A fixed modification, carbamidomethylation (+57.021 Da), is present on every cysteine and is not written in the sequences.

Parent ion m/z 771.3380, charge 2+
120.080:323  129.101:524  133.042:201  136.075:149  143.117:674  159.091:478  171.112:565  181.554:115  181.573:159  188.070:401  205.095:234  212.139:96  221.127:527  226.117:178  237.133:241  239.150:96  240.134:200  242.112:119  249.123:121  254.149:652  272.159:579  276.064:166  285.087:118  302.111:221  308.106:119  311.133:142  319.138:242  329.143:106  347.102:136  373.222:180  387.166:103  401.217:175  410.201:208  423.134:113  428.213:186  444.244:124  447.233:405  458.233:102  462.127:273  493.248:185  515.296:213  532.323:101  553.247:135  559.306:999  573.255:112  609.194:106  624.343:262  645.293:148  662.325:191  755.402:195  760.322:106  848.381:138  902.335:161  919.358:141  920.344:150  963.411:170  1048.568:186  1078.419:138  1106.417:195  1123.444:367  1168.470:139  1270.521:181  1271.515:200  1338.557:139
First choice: GLTFCDADSQKNW (confidence 99%)
Theoretical neutral mass: 1540.6616 Da
Precursor error: -0.1 ppm
Matched intensity: 55%
Cleavages seen: 9 of 12
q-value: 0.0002
Organism: Homo sapiens
Neutral mass: 1540.661 Da
Fragment assignments: 120.080 -> immonium F, 133.042 -> immonium C(cam), 143.117 -> a2, 159.091 -> immonium W, 171.112 -> b2, 205.095 -> y1, 221.127 -> internal TF-CO, 249.123 -> internal TF, 254.149 -> b3-H2O, 272.159 -> b3, 276.064 -> internal CD, 302.111 -> y2-NH3, 308.106 -> internal FC, 319.138 -> y2, 347.102 -> internal CDA, 401.217 -> b4-H2O, 423.134 -> internal FCD, 447.233 -> y3, 458.233 -> internal SQKN, 462.127 -> internal CDAD, 645.293 -> y5-NH3, 662.325 -> y5, 760.322 -> y6-NH3, 848.381 -> y7, 963.411 -> y8, 1078.419 -> b10-NH3, 1106.417 -> y9-NH3, 1123.444 -> y9, 1270.521 -> y10, 1271.515 -> y10 13C

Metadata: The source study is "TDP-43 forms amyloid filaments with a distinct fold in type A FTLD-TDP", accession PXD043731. This sample is of Homo sapiens origin. The proteins had been digested by chymotrypsin. Fragment spectra were generated by HCD and measured on Orbitrap Eclipse.